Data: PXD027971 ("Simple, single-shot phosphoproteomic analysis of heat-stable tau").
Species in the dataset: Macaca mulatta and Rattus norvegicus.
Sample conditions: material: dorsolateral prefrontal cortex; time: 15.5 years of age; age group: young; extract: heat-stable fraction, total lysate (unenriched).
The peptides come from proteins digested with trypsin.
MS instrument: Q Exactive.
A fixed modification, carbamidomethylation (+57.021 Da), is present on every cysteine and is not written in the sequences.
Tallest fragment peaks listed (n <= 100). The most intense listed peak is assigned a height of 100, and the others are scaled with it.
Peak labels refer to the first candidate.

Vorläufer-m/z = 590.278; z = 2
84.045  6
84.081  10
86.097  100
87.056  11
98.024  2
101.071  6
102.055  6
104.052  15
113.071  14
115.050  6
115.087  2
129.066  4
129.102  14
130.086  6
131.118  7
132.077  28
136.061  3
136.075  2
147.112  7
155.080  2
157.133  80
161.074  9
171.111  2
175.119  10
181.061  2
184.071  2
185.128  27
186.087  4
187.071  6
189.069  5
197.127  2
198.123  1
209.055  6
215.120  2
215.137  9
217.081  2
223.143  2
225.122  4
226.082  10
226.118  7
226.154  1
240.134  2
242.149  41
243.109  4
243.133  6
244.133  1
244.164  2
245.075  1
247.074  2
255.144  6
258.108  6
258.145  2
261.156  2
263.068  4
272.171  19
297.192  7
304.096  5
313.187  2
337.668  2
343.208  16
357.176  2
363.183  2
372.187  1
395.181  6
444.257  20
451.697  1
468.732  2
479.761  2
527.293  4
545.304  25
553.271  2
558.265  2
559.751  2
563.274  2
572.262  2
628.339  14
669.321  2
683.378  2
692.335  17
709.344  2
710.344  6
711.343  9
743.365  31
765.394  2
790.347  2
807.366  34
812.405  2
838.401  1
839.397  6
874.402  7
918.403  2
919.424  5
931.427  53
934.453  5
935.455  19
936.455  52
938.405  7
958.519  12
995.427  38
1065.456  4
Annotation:
y1	175.119
y2	272.171
y3	343.208
y4	444.257
y5	545.304
y6	692.335
y7	807.366
y8	938.405
y9	995.427
b2	185.128
b3	242.149
y2-NH3	255.144
y5-H2O	527.293
y6-CH4SO	628.339
y6-H2O 2+	337.668
y7-CH4SO	743.365
y7-H2O 2+	395.181
y8-CH4SO	874.402
y9-CH4SO	931.427
a2	157.133
internal GM-CO	161.074
internal LG	171.111
internal GM	189.069
internal MD	247.074
internal DM[Oxidation]	263.068
internal GMD	304.096
immonium L/I	86.097
immonium M	104.052
Candidates:
1) ALGMDM[Oxidation]TTAPR: very strong
Mods: oxidation on M6 | Share of listed intensity explained: 61% | Cleavages seen: 9 of 10 | Measured neutral mass: 1178.541 Da